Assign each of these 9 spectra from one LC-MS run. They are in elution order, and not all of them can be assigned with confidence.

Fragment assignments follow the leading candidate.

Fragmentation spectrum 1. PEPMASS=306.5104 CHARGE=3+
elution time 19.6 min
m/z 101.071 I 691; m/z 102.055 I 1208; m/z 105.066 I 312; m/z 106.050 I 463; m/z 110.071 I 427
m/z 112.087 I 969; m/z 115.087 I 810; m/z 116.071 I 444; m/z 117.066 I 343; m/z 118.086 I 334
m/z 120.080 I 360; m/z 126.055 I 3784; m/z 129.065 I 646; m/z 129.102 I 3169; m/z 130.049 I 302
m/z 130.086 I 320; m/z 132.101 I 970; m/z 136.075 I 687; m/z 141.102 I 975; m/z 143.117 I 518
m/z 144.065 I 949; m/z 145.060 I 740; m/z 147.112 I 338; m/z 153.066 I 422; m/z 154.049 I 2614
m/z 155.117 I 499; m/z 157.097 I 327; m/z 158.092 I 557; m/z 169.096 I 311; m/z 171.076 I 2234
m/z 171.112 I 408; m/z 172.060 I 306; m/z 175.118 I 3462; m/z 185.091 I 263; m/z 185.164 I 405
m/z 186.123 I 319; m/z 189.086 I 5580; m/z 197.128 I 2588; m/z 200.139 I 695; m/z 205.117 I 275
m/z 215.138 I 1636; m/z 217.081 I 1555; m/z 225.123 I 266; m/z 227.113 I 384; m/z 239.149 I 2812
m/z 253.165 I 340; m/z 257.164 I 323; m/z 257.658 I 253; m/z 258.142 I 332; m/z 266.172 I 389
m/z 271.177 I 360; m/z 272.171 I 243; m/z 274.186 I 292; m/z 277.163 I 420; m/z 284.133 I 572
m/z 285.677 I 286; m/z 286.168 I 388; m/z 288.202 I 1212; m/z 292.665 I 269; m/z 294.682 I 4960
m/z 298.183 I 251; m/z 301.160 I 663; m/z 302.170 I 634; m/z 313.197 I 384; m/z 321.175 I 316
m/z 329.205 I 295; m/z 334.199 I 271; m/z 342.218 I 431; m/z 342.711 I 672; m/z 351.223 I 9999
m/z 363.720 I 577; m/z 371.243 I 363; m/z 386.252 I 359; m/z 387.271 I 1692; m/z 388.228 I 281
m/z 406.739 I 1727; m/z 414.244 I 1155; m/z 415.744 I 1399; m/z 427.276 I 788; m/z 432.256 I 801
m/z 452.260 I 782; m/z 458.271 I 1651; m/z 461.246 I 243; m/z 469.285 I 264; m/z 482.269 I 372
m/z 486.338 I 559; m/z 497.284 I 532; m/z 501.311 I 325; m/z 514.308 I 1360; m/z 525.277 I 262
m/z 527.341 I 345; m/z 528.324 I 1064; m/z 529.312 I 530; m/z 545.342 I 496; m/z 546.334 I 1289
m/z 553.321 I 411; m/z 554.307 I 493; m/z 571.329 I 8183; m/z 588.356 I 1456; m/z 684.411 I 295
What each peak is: 351.223: y6^2+ | 571.329: y5-NH3 | 189.086: a2 | 294.682: y5^2+ | 175.118: y1 | 406.739: y7-H2O^2+ | 217.081: b2 | 588.356: y5 | 415.744: y7^2+ | 514.308: y4-NH3 | 288.202: y2 | 102.055: immonium E | 414.244: IGSR internal | 112.087: immonium R-NH3 | 427.276: y3-NH3 | 145.060: GS internal | 342.711: y6-NH3^2+ | 301.160: GSR internal | 302.170: a3 | 158.092: y1-NH3 | 143.117: IG-CO internal | 342.218: y6-H2O^2+ | 171.112: IG internal | 266.172: y4^2+ | 286.168: y5-NH3^2+ | 271.177: y2-NH3 | 117.066: GS-CO internal | 258.142: IGS internal | 257.164: y4-H2O^2+ | 684.411: y6-NH3 | 285.677: y5-H2O^2+ | 257.658: y4-NH3^2+
Likeliest peptide: SEIGSRIR
ID confidence: high, 98%
Neutral mass: 916.509 Da

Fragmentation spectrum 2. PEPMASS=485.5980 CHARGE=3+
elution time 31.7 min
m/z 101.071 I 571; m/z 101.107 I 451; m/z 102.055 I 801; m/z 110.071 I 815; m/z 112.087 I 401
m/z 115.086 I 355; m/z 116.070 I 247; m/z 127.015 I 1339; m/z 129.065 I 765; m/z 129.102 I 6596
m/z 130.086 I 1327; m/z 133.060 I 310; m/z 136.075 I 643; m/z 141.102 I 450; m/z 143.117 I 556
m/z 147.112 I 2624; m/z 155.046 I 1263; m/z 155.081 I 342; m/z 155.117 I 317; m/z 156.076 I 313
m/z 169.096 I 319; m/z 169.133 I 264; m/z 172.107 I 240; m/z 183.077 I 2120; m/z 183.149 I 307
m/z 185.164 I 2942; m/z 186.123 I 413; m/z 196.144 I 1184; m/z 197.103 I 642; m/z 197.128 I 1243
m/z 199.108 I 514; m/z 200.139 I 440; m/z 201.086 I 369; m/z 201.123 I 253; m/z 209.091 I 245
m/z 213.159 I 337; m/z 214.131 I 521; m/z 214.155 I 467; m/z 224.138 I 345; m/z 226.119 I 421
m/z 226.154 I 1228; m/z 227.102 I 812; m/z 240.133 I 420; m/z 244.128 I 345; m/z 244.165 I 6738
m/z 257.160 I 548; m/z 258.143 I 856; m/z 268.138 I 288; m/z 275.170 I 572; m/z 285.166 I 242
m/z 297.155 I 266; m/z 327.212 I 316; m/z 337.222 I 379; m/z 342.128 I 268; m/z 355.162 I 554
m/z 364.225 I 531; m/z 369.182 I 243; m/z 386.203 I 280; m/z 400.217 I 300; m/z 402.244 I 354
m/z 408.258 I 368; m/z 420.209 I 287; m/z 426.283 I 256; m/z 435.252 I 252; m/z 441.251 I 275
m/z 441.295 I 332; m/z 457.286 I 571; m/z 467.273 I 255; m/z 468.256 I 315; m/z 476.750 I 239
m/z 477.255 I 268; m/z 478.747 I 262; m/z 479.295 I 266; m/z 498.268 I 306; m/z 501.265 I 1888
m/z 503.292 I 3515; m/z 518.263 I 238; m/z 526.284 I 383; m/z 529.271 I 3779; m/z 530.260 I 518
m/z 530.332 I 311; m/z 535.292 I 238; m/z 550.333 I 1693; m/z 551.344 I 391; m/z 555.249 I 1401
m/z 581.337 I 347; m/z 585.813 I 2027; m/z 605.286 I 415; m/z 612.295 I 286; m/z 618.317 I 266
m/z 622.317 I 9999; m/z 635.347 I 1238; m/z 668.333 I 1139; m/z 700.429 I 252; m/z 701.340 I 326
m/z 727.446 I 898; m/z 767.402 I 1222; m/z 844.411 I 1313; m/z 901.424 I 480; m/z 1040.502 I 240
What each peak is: 129.102: y1-H2O | 147.112: y1 | 501.265: y4 | 130.086: y1-NH3 | 258.143: y2-NH3 | 102.055: immonium E | 275.170: y2 | 101.071: a1 | 257.160: y2-H2O | 901.424: y8 | 214.155: a2 | 101.107: immonium K | 526.284: b10^2+ | 337.222: b3-H2O | 408.258: b4-H2O | 224.138: b2-H2O | 701.340: y6 | 612.295: y5-H2O | 386.203: y3-H2O
Likeliest peptide: QILAKAEAEPEQK
ID confidence: fairly high, 85%
Neutral mass: 1453.772 Da

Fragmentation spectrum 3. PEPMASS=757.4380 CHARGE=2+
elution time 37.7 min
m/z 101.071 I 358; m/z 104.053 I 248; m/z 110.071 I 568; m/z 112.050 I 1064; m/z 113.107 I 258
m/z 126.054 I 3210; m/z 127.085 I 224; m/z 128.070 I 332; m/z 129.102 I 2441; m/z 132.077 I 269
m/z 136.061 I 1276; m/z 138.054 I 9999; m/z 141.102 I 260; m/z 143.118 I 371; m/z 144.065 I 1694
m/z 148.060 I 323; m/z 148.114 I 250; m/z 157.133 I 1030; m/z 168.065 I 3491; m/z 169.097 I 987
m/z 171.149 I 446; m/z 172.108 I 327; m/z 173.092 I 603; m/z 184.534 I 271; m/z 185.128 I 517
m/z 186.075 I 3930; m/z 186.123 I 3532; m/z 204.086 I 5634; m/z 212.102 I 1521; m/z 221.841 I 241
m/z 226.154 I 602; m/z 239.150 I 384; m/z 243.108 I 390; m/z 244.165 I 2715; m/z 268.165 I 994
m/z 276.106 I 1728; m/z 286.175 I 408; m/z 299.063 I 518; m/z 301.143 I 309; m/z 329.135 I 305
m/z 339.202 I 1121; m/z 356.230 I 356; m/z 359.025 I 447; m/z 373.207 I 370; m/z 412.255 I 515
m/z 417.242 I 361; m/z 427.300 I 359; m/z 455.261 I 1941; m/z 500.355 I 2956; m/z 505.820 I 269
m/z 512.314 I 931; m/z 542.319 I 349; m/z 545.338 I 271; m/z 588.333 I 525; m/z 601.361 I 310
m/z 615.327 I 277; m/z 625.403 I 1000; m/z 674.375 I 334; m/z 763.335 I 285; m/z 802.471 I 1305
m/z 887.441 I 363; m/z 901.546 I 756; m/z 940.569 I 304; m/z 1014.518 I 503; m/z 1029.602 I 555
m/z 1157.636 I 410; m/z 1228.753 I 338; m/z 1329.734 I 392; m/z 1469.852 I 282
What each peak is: 129.102: y1-H2O | 802.471: y6 | 339.202: b4-H2O | 157.133: a2 | 268.165: b3-H2O | 901.546: y7 | 1029.602: y8 | 185.128: b2 | 286.175: b3 | 1329.734: y11 | 101.071: immonium Q | 674.375: y5 | 545.338: y4
Likeliest peptide: AITAQQVKELREK
ID confidence: fairly high, 90%
Neutral mass: 1512.861 Da

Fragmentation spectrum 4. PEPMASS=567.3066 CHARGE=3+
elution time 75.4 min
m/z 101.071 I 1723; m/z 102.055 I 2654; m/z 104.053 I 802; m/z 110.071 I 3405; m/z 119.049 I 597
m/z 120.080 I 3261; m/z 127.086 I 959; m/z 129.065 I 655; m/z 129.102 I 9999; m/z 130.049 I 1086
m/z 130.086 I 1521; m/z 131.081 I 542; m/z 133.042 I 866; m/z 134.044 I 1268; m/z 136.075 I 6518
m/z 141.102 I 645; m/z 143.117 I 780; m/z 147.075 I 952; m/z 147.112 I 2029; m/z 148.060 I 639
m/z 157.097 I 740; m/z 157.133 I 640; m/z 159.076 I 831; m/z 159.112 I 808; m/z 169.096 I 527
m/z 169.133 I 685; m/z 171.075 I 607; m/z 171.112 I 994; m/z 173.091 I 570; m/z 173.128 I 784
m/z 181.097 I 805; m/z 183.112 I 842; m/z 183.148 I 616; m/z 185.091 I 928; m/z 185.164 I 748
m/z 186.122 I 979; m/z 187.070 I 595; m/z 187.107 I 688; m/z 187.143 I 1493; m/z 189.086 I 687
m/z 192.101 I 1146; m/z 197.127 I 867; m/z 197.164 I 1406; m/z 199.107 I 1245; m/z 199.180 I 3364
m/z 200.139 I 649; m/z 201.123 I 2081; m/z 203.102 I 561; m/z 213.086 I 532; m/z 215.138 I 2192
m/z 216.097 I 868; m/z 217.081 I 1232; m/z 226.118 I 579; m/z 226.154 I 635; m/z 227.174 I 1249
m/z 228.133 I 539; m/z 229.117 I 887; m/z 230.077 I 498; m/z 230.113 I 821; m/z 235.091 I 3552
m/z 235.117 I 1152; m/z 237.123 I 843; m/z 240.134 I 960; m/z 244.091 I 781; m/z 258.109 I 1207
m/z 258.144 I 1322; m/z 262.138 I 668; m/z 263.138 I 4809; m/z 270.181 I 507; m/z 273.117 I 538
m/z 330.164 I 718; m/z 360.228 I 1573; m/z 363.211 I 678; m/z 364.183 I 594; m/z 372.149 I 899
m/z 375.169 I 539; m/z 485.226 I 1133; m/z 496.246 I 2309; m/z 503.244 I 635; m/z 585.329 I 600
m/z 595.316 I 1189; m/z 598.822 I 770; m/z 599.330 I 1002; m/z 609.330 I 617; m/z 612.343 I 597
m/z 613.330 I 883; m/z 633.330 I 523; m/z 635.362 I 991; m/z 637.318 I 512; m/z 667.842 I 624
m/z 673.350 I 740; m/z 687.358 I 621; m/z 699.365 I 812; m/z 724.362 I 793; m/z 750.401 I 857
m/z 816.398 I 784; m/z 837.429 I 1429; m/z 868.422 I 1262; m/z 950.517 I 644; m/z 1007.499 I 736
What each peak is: nothing assigned
Likeliest peptide: none found
Neutral mass: 1698.898 Da

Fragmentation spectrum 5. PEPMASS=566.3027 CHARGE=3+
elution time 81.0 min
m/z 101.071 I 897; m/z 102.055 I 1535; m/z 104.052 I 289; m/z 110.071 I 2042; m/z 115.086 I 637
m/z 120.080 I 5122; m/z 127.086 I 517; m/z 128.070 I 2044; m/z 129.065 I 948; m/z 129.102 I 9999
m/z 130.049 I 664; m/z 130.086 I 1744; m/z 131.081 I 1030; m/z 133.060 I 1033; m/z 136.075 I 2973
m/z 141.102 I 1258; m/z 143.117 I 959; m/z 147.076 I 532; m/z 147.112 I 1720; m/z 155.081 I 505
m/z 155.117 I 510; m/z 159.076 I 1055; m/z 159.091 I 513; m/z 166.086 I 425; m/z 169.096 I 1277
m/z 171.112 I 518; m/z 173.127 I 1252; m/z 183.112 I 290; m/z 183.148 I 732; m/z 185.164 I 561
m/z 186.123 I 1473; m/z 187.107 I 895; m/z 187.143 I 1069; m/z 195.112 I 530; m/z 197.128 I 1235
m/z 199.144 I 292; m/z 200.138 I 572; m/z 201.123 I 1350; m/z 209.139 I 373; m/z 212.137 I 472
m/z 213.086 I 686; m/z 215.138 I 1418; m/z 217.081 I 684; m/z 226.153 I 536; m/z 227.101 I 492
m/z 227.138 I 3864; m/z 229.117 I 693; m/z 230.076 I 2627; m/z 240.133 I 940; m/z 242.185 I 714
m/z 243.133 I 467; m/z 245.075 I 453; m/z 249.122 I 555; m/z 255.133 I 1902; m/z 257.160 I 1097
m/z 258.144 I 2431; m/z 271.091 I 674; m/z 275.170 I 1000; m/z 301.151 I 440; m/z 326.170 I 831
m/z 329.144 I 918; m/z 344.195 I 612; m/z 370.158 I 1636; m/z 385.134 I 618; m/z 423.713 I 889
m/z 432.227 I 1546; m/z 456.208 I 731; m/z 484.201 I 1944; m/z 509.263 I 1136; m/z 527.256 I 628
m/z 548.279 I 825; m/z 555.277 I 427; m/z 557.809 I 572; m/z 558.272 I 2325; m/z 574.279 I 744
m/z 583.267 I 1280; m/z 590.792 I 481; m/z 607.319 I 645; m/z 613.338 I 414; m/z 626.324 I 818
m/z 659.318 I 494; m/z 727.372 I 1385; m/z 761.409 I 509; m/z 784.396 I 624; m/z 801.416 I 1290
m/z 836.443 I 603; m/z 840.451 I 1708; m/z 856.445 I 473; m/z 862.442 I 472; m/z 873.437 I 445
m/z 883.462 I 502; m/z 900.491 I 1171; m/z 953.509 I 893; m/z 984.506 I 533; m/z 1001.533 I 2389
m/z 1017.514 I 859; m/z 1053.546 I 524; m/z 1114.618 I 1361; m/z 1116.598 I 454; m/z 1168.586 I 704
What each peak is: nothing assigned
Likeliest peptide: not identified
Neutral mass: 1695.886 Da

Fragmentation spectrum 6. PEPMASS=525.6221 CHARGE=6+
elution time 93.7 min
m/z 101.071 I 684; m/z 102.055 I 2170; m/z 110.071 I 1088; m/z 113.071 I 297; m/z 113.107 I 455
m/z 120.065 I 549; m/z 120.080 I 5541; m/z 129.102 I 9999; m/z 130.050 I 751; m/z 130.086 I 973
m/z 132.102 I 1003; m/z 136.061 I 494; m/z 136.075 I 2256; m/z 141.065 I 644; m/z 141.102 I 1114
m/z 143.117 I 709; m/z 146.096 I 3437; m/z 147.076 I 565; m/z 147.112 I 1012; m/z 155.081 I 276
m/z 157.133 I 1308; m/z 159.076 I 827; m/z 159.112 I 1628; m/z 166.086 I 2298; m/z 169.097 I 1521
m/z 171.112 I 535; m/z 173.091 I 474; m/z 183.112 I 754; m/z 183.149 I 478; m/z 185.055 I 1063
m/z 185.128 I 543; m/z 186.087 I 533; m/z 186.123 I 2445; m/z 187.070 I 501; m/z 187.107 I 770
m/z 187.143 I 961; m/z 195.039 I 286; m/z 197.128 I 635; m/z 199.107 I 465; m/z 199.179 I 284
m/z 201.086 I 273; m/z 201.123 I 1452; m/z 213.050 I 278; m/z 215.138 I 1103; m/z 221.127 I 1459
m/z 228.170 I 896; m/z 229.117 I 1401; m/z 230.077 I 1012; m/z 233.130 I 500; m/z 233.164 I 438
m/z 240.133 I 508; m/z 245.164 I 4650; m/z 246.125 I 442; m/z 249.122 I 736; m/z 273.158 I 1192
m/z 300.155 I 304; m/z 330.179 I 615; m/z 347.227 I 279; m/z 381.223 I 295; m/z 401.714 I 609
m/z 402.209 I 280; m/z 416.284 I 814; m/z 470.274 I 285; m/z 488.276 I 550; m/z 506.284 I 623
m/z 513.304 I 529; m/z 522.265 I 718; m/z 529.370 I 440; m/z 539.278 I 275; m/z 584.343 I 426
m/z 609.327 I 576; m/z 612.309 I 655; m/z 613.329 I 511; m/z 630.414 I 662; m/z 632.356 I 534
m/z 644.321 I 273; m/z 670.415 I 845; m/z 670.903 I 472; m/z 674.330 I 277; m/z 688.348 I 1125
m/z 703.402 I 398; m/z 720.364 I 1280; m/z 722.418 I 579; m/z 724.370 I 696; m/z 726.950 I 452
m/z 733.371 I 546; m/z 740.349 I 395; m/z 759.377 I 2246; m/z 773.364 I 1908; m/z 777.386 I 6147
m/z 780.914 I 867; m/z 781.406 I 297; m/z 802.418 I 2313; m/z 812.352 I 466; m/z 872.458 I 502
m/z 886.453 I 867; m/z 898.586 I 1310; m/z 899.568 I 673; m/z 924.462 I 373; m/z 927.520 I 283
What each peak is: nothing assigned
Likeliest peptide: no peptide assigned
Neutral mass: 3147.689 Da

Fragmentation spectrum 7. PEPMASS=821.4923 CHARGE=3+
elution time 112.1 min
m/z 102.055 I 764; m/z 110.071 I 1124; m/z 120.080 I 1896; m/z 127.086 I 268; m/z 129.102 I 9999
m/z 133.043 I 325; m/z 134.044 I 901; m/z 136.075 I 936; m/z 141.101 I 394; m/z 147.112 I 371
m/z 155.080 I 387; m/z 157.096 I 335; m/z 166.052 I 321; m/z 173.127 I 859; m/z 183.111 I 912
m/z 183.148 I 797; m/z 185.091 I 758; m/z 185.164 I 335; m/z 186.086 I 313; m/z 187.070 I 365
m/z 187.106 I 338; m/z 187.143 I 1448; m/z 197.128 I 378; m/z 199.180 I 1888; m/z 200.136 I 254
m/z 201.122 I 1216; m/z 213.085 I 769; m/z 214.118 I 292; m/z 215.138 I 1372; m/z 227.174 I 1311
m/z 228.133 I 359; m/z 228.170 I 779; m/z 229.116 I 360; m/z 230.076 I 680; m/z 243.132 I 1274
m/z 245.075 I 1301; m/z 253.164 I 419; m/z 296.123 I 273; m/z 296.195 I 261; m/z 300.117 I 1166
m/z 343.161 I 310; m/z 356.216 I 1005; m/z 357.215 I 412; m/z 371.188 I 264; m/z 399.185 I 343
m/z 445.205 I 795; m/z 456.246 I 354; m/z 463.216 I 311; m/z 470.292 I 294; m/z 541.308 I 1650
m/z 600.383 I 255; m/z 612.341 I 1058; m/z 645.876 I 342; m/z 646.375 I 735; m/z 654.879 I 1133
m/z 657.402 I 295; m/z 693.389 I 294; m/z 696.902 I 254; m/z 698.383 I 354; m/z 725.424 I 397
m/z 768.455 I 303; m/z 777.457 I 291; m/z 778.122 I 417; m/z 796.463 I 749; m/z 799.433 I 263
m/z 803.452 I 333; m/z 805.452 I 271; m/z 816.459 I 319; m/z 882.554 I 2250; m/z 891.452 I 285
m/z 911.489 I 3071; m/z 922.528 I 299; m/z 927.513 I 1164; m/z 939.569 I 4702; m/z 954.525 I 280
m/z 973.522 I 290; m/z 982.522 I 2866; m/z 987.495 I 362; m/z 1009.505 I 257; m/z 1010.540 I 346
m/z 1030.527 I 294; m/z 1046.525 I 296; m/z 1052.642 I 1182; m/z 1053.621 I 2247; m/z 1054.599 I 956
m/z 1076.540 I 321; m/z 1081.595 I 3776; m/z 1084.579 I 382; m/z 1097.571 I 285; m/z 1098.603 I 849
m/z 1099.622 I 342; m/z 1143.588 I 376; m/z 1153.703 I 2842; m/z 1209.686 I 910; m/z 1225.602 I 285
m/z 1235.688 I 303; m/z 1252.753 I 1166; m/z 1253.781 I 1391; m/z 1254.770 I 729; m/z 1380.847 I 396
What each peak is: nothing assigned
Likeliest peptide: not identified
Neutral mass: 2461.455 Da

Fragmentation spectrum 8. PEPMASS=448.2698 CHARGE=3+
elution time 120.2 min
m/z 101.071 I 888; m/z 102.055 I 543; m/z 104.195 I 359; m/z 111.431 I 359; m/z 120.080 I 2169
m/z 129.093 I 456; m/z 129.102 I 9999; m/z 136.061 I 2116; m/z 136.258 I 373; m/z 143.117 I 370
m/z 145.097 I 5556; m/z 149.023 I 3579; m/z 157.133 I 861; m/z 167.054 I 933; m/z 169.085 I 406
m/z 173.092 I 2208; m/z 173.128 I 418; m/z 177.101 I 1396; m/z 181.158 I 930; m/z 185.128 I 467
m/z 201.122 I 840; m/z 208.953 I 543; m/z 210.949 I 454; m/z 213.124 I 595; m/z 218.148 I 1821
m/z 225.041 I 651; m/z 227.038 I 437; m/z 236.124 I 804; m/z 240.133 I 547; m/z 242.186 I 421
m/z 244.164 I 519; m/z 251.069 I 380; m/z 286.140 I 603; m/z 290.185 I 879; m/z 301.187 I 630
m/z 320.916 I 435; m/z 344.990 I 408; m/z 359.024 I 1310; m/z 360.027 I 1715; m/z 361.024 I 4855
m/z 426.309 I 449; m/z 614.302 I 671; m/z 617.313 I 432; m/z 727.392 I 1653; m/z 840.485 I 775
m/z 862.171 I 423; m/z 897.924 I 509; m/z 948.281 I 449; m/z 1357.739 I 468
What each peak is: nothing assigned
Likeliest peptide: no peptide assigned
Neutral mass: 1341.788 Da

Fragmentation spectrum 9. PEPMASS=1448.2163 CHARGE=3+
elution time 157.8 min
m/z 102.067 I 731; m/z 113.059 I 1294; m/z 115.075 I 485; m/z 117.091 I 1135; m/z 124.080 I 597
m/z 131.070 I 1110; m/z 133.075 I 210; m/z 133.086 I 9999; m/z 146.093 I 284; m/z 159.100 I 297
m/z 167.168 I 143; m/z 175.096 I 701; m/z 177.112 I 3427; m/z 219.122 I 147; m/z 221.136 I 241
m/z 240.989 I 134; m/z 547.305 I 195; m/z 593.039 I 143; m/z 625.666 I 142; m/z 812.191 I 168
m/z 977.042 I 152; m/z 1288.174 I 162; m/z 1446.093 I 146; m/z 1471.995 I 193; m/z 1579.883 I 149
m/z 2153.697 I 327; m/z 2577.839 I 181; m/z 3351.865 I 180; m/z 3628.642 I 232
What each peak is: nothing assigned
Likeliest peptide: none found
Neutral mass: 4341.627 Da

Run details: Species: Bacillus subtilis subsp. subtilis str. 168. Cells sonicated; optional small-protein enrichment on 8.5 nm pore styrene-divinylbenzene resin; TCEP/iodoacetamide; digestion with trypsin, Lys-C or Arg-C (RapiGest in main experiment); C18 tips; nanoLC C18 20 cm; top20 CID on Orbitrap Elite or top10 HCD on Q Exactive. Digestion: trypsin. Spectra were acquired by HCD fragmentation.